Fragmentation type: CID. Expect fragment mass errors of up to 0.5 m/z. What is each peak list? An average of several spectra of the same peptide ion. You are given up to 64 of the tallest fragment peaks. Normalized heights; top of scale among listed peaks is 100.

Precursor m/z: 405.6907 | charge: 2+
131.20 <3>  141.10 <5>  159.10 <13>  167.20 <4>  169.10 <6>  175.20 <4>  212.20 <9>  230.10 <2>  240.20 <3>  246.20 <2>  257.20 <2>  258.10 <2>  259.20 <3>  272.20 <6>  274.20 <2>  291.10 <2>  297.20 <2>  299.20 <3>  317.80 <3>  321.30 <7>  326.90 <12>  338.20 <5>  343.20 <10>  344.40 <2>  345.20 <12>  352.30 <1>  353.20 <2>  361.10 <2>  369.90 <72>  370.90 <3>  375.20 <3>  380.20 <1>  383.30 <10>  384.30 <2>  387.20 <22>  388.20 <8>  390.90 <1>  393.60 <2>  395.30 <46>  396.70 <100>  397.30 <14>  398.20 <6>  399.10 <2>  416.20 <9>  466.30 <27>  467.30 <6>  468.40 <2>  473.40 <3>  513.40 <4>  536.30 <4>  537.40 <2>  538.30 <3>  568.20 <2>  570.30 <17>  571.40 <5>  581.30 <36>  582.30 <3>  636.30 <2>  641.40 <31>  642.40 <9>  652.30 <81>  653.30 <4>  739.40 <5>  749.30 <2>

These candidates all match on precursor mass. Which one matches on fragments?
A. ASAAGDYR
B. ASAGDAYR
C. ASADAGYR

Pick C, ASADAGYR. Per candidate, the matched b and y ions number 12 for A, 12 for B and 16 for C.

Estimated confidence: confident, 99%
Annotation:
m/z 396.70: prec-18^2
m/z 652.30: y6
m/z 395.30: y3
m/z 581.30: y5
m/z 466.30: y4
m/z 159.10: b2
m/z 345.20: b4
m/z 326.90: y6^2
m/z 212.20: b3-18
m/z 416.20: b5
m/z 467.30: y4 M+1
m/z 739.40: y7
m/z 141.10: b2-18
m/z 338.20: y2
m/z 653.30: y6 M+1
m/z 175.20: y1
m/z 582.30: y5 M+1
m/z 131.20: a2
m/z 636.30: b7